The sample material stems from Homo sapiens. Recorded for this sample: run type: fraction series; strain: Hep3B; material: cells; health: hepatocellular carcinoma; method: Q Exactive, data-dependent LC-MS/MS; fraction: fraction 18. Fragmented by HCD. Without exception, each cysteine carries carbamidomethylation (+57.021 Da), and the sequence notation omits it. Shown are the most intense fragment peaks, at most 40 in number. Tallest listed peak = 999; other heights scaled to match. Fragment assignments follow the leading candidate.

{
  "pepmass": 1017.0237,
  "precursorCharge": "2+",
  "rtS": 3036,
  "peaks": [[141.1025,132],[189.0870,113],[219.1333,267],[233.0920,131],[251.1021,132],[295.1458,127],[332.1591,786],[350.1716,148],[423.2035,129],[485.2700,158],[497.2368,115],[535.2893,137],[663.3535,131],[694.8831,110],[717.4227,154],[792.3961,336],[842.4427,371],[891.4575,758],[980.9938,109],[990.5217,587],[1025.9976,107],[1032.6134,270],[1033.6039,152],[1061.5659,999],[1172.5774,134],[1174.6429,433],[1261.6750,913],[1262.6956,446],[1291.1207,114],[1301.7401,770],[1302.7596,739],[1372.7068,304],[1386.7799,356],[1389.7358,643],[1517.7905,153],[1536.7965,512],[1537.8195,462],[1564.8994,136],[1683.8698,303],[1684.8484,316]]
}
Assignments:
y9: 1061.5659
y11: 1261.6750
b3-H2O: 332.1591
y7: 891.4575
y12: 1389.7358
y8: 990.5217
y13: 1536.7965
y10: 1174.6429
y14^2: 842.4427
y6: 792.3961
y12-NH3: 1372.7068
y14: 1683.8698
b3: 350.1716
y4: 535.2893
b2: 251.1021
y5: 663.3535
b2-H2O: 233.0920
internal-FFQ: 423.2035
internal-FF: 295.1458
b4: 497.2368
Putative IDs:
1) YSVFFQSLAVVEQEMKK (confidence 0.99)
Modified residues: none | Molecular formula: C94H145N21O27S | Theoretical neutral mass: 2032.0339 Da | Precursor mass error: -0.5 ppm | Cleavages seen: 12 of 16 | Residues whose order the peaks leave open: Y1-S2, E14-K17